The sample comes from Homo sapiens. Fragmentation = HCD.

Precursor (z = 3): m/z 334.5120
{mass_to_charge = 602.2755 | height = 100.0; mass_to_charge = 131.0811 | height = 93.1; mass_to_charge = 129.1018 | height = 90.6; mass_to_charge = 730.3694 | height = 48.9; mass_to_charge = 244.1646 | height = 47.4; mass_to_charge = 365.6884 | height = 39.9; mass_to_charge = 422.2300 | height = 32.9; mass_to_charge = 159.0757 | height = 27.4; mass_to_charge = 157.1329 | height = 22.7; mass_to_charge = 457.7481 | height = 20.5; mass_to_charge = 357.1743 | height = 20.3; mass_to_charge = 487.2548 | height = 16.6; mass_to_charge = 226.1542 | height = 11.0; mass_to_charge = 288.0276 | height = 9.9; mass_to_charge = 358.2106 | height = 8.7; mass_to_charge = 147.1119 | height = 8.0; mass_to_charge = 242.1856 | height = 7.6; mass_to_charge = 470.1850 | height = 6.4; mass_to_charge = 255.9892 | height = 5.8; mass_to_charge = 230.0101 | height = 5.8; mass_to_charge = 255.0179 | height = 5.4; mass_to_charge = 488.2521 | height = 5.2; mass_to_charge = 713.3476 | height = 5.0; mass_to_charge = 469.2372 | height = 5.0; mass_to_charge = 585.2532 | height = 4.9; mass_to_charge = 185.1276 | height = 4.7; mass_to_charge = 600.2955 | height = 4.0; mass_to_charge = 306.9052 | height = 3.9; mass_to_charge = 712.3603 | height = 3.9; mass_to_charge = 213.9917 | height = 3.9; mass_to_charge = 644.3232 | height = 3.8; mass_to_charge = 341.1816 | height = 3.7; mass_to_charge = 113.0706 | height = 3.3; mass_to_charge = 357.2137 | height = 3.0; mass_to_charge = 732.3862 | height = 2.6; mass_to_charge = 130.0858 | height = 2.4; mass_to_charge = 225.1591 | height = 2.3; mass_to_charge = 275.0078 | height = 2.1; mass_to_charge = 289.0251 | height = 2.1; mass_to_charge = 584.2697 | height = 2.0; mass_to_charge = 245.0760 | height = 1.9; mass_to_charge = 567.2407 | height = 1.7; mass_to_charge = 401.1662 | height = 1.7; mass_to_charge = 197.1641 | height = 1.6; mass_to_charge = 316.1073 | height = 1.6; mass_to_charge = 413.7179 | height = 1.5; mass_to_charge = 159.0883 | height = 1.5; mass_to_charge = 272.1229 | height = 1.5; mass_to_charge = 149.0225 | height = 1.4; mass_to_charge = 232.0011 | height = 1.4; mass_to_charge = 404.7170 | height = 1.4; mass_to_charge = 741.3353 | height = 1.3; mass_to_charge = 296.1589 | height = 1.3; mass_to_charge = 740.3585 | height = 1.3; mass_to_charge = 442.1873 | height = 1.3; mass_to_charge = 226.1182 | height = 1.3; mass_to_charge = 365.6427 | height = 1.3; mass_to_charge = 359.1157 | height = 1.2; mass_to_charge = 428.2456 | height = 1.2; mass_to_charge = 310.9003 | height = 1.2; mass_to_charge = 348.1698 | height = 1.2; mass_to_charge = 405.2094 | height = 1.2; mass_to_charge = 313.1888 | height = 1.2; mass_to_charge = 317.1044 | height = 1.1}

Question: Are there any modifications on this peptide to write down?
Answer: No, none.

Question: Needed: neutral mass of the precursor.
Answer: 1000.514 Da, from (m/z − 1.00728) × 3.

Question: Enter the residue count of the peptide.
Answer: 9 residues long.

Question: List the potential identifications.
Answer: SALKDENPK [very strong, 99%]

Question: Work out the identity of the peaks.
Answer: 147.1119: y1 | 244.1646: y2 | 358.2106: y3 | 602.2755: y5 | 730.3694: y6 | 365.6884: y6²⁺ | 422.2300: y7²⁺ | 457.7481: y8²⁺ | 159.0757: b2 | 644.3232: b6 | 129.1018: y1-H2O | 130.0858: y1-NH3 | 226.1542: y2-H2O | 341.1816: y3-NH3 | 469.2372: y4-H2O | 584.2697: y5-H2O | 585.2532: y5-NH3 | 712.3603: y6-H2O | 713.3476: y6-NH3 | 357.1743: y6-NH3²⁺ | 413.7179: y7-NH3²⁺ | 740.3585: b7-H2O | 741.3353: b7-NH3 | 131.0811: a2 | 157.1329: internal AL-CO | 185.1276: internal AL | 242.1856: internal LK | 245.0760: internal DE | 357.2137: internal LKD | 359.1157: internal DEN | 428.2456: internal ALKD